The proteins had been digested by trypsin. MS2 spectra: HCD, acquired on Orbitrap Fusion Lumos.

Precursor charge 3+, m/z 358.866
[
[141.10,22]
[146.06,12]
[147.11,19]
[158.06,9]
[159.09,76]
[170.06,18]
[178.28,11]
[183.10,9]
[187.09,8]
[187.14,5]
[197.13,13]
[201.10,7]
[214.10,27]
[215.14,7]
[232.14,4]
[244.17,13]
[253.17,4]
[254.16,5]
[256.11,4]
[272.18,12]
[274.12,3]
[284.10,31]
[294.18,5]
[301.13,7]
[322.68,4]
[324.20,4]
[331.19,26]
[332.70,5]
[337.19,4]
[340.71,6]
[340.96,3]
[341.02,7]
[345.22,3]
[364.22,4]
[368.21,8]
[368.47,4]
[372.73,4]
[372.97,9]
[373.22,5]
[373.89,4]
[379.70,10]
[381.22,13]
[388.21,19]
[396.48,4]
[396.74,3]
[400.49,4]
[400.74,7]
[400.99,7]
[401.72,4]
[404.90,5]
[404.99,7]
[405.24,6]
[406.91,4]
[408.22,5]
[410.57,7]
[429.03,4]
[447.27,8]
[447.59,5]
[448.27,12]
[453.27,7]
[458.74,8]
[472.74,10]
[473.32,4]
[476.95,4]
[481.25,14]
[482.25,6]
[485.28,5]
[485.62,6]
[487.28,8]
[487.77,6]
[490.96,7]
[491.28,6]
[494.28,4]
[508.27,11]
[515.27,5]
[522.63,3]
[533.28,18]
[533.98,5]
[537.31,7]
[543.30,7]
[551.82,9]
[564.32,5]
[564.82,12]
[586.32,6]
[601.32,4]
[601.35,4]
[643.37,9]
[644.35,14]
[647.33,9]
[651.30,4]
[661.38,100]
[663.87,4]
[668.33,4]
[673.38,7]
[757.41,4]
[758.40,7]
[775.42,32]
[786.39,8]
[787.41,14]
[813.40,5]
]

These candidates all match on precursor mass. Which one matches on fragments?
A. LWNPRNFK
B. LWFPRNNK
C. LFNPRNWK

Choice A (LWNPRNFK).

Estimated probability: 99%
Fragment matches: 147.11 (y1); 159.09 (imm(W)); 272.18 (a2); 294.18 (y2); 322.68 (y5-NH3++); 331.19 (y5++); 368.21 (int. NPR); 379.70 (y6-NH3++); 388.21 (y6++); 408.22 (y3); 472.74 (y7-NH3++); 481.25 (y7++); 482.25 (int. NPRN); 515.27 (int. PRNF); 564.32 (y4); 644.35 (y5-NH3); 661.38 (y5); 758.40 (y6-NH3); 775.42 (y6)